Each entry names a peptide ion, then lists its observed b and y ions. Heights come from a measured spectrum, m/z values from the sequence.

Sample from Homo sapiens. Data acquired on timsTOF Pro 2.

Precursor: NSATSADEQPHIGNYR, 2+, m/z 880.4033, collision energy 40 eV
509.247:0.86 (y4)
622.331:1.00 (y5)
776.306:0.44 (b8)
856.442:0.76 (y7)
904.364:0.54 (b9)
984.501:0.20 (y8)

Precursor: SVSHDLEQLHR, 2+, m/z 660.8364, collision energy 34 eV
312.178:0.71 (y2)
411.199:0.98 (b4)
425.262:0.67 (y3)
526.226:0.69 (b5)
553.320:1.00 (y4)
682.363:0.43 (y5)
768.352:0.17 (b7)
795.447:0.19 (y6)
896.411:0.34 (b8)
910.474:0.83 (y7)
1009.495:0.47 (b9)
1047.533:0.17 (y8)
1134.565:0.21 (y9)

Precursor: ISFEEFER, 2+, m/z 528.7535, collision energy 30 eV
304.162:0.09 (y2)
348.192:0.11 (b3)
451.230:0.44 (y3)
580.273:0.74 (y4)
709.315:0.73 (y5)
856.384:0.87 (y6)
943.416:1.00 (y7)

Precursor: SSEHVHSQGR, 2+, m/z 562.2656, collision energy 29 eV
360.199:0.28 (y3)
441.173:0.68 (b4)
447.231:1.00 (y4)
540.241:0.66 (b5)
584.290:0.78 (y5)
677.300:0.84 (b6)
683.358:0.66 (y6)
764.332:0.28 (b7)
820.417:0.40 (y7)
892.391:0.28 (b8)
949.412:0.18 (b9)
949.460:0.51 (y8)

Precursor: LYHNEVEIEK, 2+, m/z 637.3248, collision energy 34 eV
276.155:1.00 (y2)
277.155:0.35 (b2)
389.239:0.33 (y3)
414.214:0.79 (b3)
518.282:0.56 (y4)
528.257:0.57 (b4)
617.350:0.37 (y5)
657.299:0.57 (b5)
746.393:0.35 (y6)
756.367:0.29 (b6)
860.436:0.81 (y7)
885.410:0.53 (b7)
997.495:0.42 (y8)
998.494:0.55 (b8)
1127.537:0.15 (b9)
1160.558:0.08 (y9)

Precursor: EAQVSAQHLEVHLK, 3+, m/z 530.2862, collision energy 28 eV
260.197:0.08 (y2)
329.146:0.44 (b3)
397.256:0.09 (y3)
438.259:0.38 (y7 2+)
496.324:0.66 (y4)
502.288:0.50 (y8 2+)
537.806:0.51 (y9 2+)
581.322:1.00 (y10 2+)
625.367:0.42 (y5)
630.857:0.55 (y11 2+)
665.331:0.43 (b12 2+)
694.886:0.60 (y12 2+)
730.404:0.10 (y13 2+)
738.451:0.40 (y6)
875.510:0.39 (y7)
1003.568:0.26 (y8)
1093.527:0.21 (b10)

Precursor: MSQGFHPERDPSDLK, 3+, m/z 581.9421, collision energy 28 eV
260.197:0.59 (y2)
375.224:0.28 (y3)
404.160:0.30 (b4)
528.770:0.75 (y9 2+)
551.228:0.28 (b5)
559.309:0.45 (y5)
593.259:0.37 (b10 2+)
597.299:0.48 (y10 2+)
670.833:0.40 (y11 2+)
674.336:0.21 (y6)
688.287:0.16 (b6)
699.344:0.59 (y12 2+)
742.815:0.72 (b13 2+)
763.373:0.63 (y13 2+)
799.357:0.08 (b14 2+)
806.889:1.00 (y14 2+)
830.437:0.24 (y7)
1056.532:0.15 (y9)
1193.591:0.06 (y10)

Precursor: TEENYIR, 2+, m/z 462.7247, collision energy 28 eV
231.098:0.32 (b2)
288.203:0.23 (y2)
565.309:0.80 (y4)
694.352:1.00 (y5)
823.394:0.23 (y6)

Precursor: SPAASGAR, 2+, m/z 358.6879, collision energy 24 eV
256.129:0.15 (b3)
303.178:0.25 (y3)
327.166:0.05 (b4)
390.210:0.45 (y4)
461.247:0.50 (y5)
532.284:1.00 (y6)
542.257:0.05 (b7)
629.337:0.09 (y7)

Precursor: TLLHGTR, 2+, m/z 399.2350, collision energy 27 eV
215.139:0.55 (b2)
328.223:0.11 (b3)
333.188:0.60 (y3)
465.282:0.28 (b4)
470.247:0.84 (y4)
583.331:1.00 (y5)
696.415:0.30 (y6)

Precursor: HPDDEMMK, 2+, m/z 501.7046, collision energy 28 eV
235.119:0.12 (b2)
278.153:0.59 (y2)
350.146:0.49 (b3)
409.194:0.31 (y3)
465.173:0.38 (b4)
538.236:0.36 (y4)
594.215:0.52 (b5)
653.263:0.50 (y5)
725.256:0.57 (b6)
768.290:0.48 (y6)
856.296:0.49 (b7)
865.343:1.00 (y7)

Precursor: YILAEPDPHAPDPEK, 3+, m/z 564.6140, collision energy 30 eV
277.155:0.42 (b2)
373.208:0.67 (y3)
390.239:0.29 (b3)
397.196:0.42 (y7 2+)
445.722:1.00 (y8 2+)
461.276:0.22 (b4)
488.235:0.16 (y4)
503.235:0.34 (y9 2+)
551.762:0.75 (y10 2+)
585.288:0.32 (y5)
590.318:0.07 (b5)
616.283:0.31 (y11 2+)
651.802:0.38 (y12 2+)
656.325:0.17 (y6)
708.344:0.33 (y13 2+)
708.843:0.18 (b13 2+)
764.886:0.29 (y14 2+)
793.384:0.07 (y7)
890.437:0.18 (y8)
1005.464:0.24 (y9)
1102.516:0.22 (y10)

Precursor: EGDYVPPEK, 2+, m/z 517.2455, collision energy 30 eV
276.155:0.41 (y2)
302.098:0.36 (b3)
373.208:0.64 (y3)
470.261:1.00 (y4)
569.329:0.65 (y5)
732.393:0.45 (y6)
758.336:0.27 (b7)
847.420:0.09 (y7)
904.441:0.34 (y8)